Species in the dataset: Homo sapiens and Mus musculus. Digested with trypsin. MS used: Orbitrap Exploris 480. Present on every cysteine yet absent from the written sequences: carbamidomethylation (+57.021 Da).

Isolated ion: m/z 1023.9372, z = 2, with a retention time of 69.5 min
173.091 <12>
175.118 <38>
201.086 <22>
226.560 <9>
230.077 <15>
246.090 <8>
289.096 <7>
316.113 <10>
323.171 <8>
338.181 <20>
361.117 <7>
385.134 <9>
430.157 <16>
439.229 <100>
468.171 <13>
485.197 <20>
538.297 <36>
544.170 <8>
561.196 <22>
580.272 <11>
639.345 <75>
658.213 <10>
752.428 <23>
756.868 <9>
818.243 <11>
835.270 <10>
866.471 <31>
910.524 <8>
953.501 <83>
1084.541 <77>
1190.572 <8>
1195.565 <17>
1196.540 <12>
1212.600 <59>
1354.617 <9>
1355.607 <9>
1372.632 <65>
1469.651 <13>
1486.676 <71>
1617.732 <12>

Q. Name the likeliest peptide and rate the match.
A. AEDNMNCQMSNITVTYR
How sure: very high

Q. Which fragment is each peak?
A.
m/z 173.091: a_2
m/z 175.118: y_1
m/z 201.086: b_2
m/z 230.077: DN internal
m/z 246.090: NM internal
m/z 289.096: CQ internal
m/z 316.113: b_3
m/z 338.181: y_2
m/z 361.117: DNM internal
m/z 430.157: b_4
m/z 439.229: y_3
m/z 538.297: y_4
m/z 544.170: b_5-17
m/z 561.196: b_5
m/z 639.345: y_5
m/z 658.213: b_6-17
m/z 752.428: y_6
m/z 818.243: b_7-17
m/z 835.270: b_7
m/z 866.471: y_7
m/z 953.501: y_8
m/z 1084.541: y_9
m/z 1195.565: y_10-17
m/z 1212.600: y_10
m/z 1354.617: y_11-18
m/z 1355.607: y_11-17
m/z 1372.632: y_11
m/z 1469.651: y_12-17
m/z 1486.676: y_12

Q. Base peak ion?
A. m/z: 439.229 | Ion: y_3 | Description: the last 3 residues (TYR), charge 1+

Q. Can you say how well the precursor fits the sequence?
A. Using the theoretical m/z of 1023.9375, one obtains an error of -0.3 ppm.